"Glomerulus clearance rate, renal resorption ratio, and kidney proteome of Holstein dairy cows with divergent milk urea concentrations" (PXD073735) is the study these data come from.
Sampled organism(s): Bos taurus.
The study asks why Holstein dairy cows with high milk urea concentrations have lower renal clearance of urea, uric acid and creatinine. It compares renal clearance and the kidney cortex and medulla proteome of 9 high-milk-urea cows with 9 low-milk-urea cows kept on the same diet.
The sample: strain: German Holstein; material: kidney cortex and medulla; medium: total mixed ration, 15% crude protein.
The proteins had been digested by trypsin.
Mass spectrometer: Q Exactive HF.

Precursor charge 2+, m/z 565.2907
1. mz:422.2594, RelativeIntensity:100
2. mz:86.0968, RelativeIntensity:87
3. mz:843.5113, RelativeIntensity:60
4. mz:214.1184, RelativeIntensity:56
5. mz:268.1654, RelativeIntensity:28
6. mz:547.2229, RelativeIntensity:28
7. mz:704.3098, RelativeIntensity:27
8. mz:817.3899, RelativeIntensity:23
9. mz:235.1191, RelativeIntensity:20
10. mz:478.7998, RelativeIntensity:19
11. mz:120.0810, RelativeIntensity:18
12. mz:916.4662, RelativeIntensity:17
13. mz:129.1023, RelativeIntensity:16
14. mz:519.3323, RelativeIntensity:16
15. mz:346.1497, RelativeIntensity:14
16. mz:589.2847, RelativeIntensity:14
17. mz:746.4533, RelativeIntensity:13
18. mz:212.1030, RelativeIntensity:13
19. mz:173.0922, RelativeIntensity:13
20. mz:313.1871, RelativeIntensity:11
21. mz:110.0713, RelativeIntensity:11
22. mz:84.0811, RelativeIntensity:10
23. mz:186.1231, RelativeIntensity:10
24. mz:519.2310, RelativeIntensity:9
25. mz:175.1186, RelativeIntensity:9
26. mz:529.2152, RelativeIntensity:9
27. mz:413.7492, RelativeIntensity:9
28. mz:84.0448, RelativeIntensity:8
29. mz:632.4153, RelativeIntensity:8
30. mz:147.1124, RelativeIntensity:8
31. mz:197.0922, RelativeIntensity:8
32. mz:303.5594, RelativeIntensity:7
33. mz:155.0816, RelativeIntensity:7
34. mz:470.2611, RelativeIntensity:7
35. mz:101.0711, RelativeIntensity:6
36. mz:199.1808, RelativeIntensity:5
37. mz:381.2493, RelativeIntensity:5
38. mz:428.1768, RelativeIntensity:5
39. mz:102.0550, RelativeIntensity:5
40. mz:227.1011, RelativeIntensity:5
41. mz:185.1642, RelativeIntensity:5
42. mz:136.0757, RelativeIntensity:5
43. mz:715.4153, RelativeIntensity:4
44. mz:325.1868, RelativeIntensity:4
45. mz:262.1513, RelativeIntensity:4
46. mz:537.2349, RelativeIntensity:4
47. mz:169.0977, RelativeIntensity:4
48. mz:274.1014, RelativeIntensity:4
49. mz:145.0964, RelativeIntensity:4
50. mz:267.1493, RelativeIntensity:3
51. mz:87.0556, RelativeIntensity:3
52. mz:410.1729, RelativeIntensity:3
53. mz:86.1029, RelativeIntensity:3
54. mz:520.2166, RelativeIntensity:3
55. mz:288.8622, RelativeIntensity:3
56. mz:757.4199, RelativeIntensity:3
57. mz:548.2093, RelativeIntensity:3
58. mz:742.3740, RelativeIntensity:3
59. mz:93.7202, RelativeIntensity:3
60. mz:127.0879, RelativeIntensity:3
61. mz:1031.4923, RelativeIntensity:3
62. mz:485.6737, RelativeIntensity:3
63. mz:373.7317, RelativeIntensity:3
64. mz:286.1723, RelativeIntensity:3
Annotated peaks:
ion	m/z
imm L/I	86.0968
b2	214.1184
y5	704.3098
y6	817.3899
y7	916.4662
y4	589.2847
b3	313.1871
a2	186.1231
y1	175.1186
b2-NH3	197.0922
imm N	87.0556
Hits:
* VNVIDNNWR: very high, 99%
Modifications: none; Precursor error: -0.7 ppm; Bonds covered: 5 of 8; Protein's organism: Bos taurus; Residues the ladder does not order: V1-N2, N6-W8